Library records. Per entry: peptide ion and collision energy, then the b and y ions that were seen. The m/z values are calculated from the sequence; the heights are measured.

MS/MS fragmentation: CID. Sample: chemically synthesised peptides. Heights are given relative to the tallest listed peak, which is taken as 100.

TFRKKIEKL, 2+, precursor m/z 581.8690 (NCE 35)
260.197;7 y2
389.239;2 y3
405.224;4 b3
452.274;7 b7++
457.811;1 y7++
502.324;4 y4
516.322;100 b8++
531.345;2 y8++
533.319;6 b4
630.419;3 y5
661.414;7 b5
758.513;1 y6
774.498;9 b6
903.541;19 b7

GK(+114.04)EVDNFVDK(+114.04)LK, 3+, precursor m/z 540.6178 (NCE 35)
215.108;2 b3++
260.197;4 y2
300.167;6 b2
309.184;2 y4++
358.719;13 y5++
379.177;2 b6++
429.209;7 b3
432.253;8 y6++
452.712;21 b7++
489.274;13 y7++
502.335;49 y3
528.278;8 b4
559.759;1 b9++
596.322;4 y9++
617.362;100 y4
643.305;9 b5
660.843;9 y10++
680.828;8 b10++
716.430;57 y5
737.370;10 b11++
757.348;15 b6
863.499;4 y6
904.416;27 b7
1003.484;2 b8

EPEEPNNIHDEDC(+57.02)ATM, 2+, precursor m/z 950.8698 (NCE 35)
322.143;3 y3
356.145;7 b3
482.174;11 y4
485.188;6 b4
530.738;3 b9++
588.252;1 b10++
597.201;7 y5
660.253;3 y11++
696.284;4 b6
708.780;43 y12++
710.287;21 b12++
726.243;7 y6
773.301;17 y13++
790.302;9 b13++
810.326;3 b7
825.820;37 b14++
837.822;6 y14++
841.270;9 y7
876.344;66 b15++
886.349;100 y15++
923.411;21 b8
978.329;56 y8
1060.469;11 b9
1091.413;13 y9
1175.496;6 b10
1205.456;16 y10
1304.539;9 b11
1319.499;4 y11
1416.552;74 y12
1419.566;10 b12
1545.594;4 y13
1579.597;1 b13
1650.634;3 b14

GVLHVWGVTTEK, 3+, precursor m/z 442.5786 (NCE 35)
157.097;8 b2
239.629;5 y4++
289.163;4 y5++
317.674;2 y6++
346.698;13 b6++
375.208;6 b7++
377.203;9 y3
407.240;3 b4
410.714;16 y7++
424.742;40 b8++
460.248;2 y8++
475.266;4 b9++
478.251;28 y4
506.309;2 b5
525.790;1 b10++
528.777;5 y9++
577.319;7 y5
585.319;100 y10++
590.311;8 b11++
634.341;14 y6
634.854;6 y11++
692.388;5 b6
749.409;6 b7
820.420;1 y7
848.478;2 b8
919.488;2 y8

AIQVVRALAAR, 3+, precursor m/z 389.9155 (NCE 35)
185.128;12 b2
313.187;7 b3
317.193;6 y3
329.211;22 y6++
334.216;9 b6++
369.735;7 b7++
378.746;12 y7++
412.255;6 b4
426.277;3 b8++
428.280;25 y8++
430.277;1 y4
492.309;100 y9++
501.314;5 y5
548.851;2 y10++
738.462;1 b7

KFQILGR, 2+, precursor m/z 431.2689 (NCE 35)
175.119;4 y1
232.140;9 y2
259.160;7 b4++
276.171;12 b2
345.224;17 y3
367.221;3 y6++
404.229;4 b3
458.309;30 y4
517.313;4 b4
586.367;67 y5
630.397;3 b5
687.419;2 b6
733.436;100 y6

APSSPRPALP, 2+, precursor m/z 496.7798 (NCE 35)
169.097;6 b2
229.155;9 y2
256.129;5 b3
298.661;4 b6++
300.192;3 y3
325.703;20 y6++
343.161;13 b4
369.219;3 y7++
382.706;6 b8++
397.245;13 y4
412.735;6 y8++
439.248;75 b9++
440.214;9 b5
461.261;49 y9++
553.346;4 y5
596.315;9 b6
650.398;35 y6
737.430;8 y7
764.405;9 b8
824.462;26 y8
877.489;100 b9

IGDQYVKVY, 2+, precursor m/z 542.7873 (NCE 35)
171.113;4 b2
182.081;35 y1
281.150;37 y2
286.140;16 b3
400.221;2 y6++
402.716;4 b7++
409.245;100 y3
414.198;16 b4
452.250;45 b8++
457.735;9 y7++
486.245;6 y8++
508.313;47 y4
577.262;16 b5
671.376;45 y5
676.330;62 b6
799.435;16 y6
804.425;51 b7
903.493;70 b8
914.462;17 y7
971.483;25 y8

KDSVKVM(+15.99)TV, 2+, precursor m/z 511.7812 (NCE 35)
219.134;11 y2
244.129;16 b2
366.169;11 y3
402.718;5 b7++
430.230;18 b4
453.242;24 b8++
465.238;8 y4
558.325;16 b5
593.333;18 y5
657.393;16 b6
692.401;8 y6
779.433;47 y7
804.428;16 b7
894.460;100 y8

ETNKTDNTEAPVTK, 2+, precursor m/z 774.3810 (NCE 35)
231.098;1 b2
248.160;15 y2
345.140;2 b3
347.229;3 y3
444.282;74 y4
473.235;4 b4
515.319;52 y5
538.267;6 y10++
574.283;6 b5
602.314;19 y11++
644.361;13 y6
650.804;8 b12++
659.336;30 y12++
689.310;18 b6
701.328;7 b13++
709.860;27 y13++
745.409;18 y7
803.353;7 b7
859.452;42 y8
904.401;2 b8
974.479;42 y9
1033.443;17 b9
1075.527;100 y10
1104.480;26 b10
1203.622;8 y11
1300.602;12 b12
1317.664;2 y12
1401.649;6 b13